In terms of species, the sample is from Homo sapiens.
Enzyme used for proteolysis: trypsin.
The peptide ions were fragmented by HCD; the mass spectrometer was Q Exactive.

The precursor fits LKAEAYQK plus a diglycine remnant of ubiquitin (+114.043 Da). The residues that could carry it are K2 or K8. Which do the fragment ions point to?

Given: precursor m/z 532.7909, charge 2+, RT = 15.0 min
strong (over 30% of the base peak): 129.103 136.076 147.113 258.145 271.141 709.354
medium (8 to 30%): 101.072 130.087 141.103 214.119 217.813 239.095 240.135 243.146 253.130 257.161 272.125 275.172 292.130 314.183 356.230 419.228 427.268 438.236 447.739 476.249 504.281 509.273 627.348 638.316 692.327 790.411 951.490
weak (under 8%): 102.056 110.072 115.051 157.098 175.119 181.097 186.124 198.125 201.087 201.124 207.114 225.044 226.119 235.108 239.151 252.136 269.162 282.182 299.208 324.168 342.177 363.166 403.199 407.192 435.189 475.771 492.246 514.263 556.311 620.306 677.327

Modified at K2: LK[GG]AEAYQK. Looking at y1 at 147.113, y4 at 509.273 and y6 at 709.354, the match is with K2, not with K8.

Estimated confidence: high, 99%
Peak assignments: y6 709.354, y1-H2O 129.103, y1 147.113, immonium Y 136.076, y2-NH3 258.145, y4 509.273, y1-NH3 130.087, y2-H2O 257.161, y2 275.172, y7++ 476.249, AEA internal 272.125, y5 638.316, immonium Q 101.072, b5 627.348, y3 438.236, y7 951.490, YQ internal 292.130, b2 356.230, b6 790.411, y6-NH3 692.327, K[GG]A internal 314.183, b3 427.268, AE internal 201.087, AEAY internal 435.189, AYQ internal 363.166, AY internal 235.108, AY-CO internal 207.114, K[GG]AEA internal 514.263, immonium E 102.056, y5-H2O 620.306, b4 556.311, y4-NH3 492.246